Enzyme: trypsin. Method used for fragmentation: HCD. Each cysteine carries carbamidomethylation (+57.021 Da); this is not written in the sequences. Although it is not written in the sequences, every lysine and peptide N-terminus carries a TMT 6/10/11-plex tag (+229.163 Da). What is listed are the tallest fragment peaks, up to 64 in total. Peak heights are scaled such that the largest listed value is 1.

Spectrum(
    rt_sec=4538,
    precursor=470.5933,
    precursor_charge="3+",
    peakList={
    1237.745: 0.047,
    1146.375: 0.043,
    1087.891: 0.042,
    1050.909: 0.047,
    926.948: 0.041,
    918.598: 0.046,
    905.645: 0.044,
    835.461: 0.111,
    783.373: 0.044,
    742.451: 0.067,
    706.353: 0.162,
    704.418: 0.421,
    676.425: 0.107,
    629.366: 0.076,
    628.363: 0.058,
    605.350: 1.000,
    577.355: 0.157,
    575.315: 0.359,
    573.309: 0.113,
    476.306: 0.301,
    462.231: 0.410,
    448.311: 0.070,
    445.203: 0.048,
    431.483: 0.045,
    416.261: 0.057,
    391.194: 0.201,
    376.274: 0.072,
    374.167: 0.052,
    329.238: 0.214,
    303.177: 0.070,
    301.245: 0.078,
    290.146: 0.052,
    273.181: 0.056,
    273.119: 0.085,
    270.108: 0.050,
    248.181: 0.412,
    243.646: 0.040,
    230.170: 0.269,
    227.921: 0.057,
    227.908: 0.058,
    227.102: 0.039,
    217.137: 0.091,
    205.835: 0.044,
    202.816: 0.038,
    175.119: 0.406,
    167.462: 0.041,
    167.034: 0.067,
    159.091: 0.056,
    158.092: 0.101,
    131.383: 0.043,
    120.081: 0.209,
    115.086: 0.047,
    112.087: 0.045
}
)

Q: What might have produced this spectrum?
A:
1. VFEVMLATDR (99%)

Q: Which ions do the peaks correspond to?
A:
m/z 605.350: b3
m/z 704.418: b4
m/z 462.231: y4
m/z 175.119: y1
m/z 575.315: y5
m/z 476.306: b2
m/z 230.170: whole tag
m/z 329.238: b1
m/z 120.081: immonium F
m/z 391.194: y3
m/z 706.353: y6
m/z 577.355: a3
m/z 835.461: b5
m/z 676.425: a4
m/z 158.092: y1-NH3
m/z 273.119: y2-NH3
m/z 301.245: a1
m/z 448.311: a2
m/z 374.167: y3-NH3
m/z 290.146: y2
m/z 445.203: y4-NH3
m/z 112.087: immonium R-NH3

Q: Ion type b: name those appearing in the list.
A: b1, b2, b3, b4 and b5.

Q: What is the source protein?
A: Protein-L-isoaspartate(D-aspartate) O-methyltransferase (PCMT1, P22061), residues 28 to 37.

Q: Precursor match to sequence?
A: From the calculated m/z, 470.5935, an error of -0.5 ppm follows.